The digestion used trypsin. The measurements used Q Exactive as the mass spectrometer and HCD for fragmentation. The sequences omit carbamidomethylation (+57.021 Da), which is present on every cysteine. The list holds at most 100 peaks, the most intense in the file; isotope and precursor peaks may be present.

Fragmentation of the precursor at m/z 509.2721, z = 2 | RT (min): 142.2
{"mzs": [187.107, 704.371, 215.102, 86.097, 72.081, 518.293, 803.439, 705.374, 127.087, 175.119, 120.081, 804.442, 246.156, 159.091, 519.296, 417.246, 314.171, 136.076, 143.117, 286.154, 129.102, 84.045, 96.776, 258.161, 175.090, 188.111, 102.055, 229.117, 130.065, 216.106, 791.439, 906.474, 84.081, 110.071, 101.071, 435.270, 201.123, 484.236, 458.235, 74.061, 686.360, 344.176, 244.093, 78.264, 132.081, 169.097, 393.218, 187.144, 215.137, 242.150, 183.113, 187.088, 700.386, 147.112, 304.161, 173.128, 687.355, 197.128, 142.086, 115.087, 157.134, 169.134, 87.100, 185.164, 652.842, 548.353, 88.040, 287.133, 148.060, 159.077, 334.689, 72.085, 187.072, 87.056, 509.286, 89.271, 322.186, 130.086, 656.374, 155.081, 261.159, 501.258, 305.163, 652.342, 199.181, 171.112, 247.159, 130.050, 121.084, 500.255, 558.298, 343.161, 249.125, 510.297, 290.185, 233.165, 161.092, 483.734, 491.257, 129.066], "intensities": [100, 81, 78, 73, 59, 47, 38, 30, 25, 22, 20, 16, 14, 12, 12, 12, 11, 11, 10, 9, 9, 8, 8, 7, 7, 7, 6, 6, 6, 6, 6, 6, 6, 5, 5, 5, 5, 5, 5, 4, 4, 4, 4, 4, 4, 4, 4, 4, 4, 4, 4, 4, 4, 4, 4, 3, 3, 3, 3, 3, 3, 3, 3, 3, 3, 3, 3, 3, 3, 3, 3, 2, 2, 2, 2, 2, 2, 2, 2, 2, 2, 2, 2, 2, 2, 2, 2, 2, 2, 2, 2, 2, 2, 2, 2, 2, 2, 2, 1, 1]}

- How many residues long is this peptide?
  Number of residues: 8.

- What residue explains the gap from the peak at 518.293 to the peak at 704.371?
  Between the peaks lies a gap of 186.078, matching tryptophan (W), for which the residue mass is 186.079.

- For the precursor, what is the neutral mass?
  That works out to 1016.530 Da: (m/z − 1.00728) × 2.

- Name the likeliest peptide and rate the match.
  1. DVVWTIER 0.99

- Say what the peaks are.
  72.081 (imm(V)), 74.061 (imm(T)), 84.045 (imm(E-H2O)), 86.097 (imm(L/I)), 87.100 (imm(L/I) isotope), 88.040 (a_1), 102.055 (imm(E)), 159.091 (imm(W)), 175.119 (y_1), 187.107 (a_2), 187.144 (int. TI-CO), 188.111 (a_2 isotope), 197.128 (int. TI-H2O), 215.102 (b_2), 215.137 (int. TI), 216.106 (b_2 isotope), 286.154 (y_2-H2O), 287.133 (y_2-NH3), 304.161 (y_2), 305.163 (y_2 isotope), 314.171 (b_3), 344.176 (y_5-NH3++), 393.218 (y_6-H2O++), 417.246 (y_3), 500.255 (b_4), 518.293 (y_4), 519.296 (y_4 isotope), 686.360 (y_5-H2O), 704.371 (y_5), 705.374 (y_5 isotope), 803.439 (y_6), 804.442 (y_6 isotope)

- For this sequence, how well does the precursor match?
  Referenced to the computed m/z of 509.2718, the error is +0.5 ppm.